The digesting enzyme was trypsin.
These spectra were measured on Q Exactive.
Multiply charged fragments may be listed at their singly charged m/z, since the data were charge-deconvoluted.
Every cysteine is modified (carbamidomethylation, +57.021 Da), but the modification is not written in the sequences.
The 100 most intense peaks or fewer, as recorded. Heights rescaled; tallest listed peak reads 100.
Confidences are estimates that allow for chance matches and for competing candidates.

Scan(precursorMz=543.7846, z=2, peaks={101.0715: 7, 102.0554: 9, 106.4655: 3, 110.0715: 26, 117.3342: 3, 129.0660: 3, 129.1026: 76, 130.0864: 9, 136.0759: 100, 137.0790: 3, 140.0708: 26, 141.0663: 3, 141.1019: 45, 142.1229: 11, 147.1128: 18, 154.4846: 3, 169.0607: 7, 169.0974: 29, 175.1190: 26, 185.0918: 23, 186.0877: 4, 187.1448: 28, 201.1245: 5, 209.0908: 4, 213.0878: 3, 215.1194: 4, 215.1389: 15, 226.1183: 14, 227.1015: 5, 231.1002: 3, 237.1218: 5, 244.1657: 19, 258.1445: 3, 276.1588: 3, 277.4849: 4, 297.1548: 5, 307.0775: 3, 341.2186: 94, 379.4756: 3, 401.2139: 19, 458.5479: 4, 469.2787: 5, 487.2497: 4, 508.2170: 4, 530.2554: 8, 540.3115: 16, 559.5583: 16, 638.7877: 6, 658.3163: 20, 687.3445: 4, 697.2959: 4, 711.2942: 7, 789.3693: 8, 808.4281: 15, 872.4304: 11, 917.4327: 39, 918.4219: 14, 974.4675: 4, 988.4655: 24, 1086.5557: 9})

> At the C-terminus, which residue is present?
It is lysine (K).

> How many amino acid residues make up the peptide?
11 residues long.

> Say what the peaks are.
147.1128 y1, 244.1657 y2, 341.2186 y3, 469.2787 y5, 540.3115 y6, 687.3445 y7, 872.4304 y9, 215.1389 b2, 129.1026 y1-18, 130.0864 y1-17, 808.4281 y9-64, 187.1448 a2, 1086.5557 prec, 226.1183 internal GAP, 297.1548 internal AGAP, 101.0715 imm. Q

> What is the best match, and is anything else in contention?
ITGQM[+15.9949]AGAPPK 0.99

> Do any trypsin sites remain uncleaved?
Zero missed sites.

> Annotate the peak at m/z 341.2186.
m/z 341.2186 is y3: the last 3 residues (PPK), charge 1+.

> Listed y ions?
y1, y2, y3, y5, y6, y7 and y9.

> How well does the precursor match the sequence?
The expected m/z is 543.7842, making the error +0.7 ppm.